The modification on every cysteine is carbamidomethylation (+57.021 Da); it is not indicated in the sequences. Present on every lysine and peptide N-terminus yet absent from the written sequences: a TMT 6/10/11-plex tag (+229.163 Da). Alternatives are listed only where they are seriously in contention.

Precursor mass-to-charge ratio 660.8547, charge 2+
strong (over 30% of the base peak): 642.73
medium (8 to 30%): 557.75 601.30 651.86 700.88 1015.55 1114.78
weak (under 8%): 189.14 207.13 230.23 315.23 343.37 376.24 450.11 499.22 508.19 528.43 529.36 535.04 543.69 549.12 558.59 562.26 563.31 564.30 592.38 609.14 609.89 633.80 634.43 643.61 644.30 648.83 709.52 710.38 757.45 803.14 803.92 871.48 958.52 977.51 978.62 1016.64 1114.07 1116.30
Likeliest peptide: LWDINSGVST
Estimated probability: 0.99
Elemental formula: C56[13C]4H94N13[15N]O19 | Calculated mass: 1319.6924 Da | Intensity explained: 30% | Backbone bonds with an ion: 8 of 9 | Species: Paratrimastix pyriformis | Termini: one end was not made by the enzyme | Order not fixed by the main ion series: S9-T10
Fragment ions:
y2+	207.13
a1+	315.23
b1+	343.37
b2+	529.36
b3+	644.30
prec-H2O++	651.86
b4+	757.45
b5+	871.48
b6+	958.52
y9+	978.62
b7+	1015.55
b7+ isotope	1016.64
b8+	1114.78

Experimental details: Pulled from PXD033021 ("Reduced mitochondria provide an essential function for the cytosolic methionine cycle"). The origin of the sample is Paratrimastix pyriformis. Sample conditions: material: cells; tmt channels: differential centrifugation subcellular fractions (LOPIT). enzyme=trypsin. Fragmentation by CID; spectra measured on Orbitrap Fusion. The fragment scans are low resolution (about ±0.5 m/z).